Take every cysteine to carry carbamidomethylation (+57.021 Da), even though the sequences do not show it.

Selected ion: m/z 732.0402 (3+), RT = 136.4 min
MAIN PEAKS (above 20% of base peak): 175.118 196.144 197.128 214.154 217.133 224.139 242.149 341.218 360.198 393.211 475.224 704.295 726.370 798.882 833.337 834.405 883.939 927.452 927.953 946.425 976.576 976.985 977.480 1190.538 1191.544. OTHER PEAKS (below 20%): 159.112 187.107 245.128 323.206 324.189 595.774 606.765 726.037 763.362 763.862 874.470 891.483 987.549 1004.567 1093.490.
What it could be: none found

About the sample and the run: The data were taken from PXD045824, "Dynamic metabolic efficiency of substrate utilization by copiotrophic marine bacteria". Organisms in this study: Alteromonas macleodii and Ruegeria pomeroyi DSS-3. Sample details: strain: DSS-3; material: cells; medium: acetate. Digestion was done with trypsin. Source instrument: Orbitrap Fusion.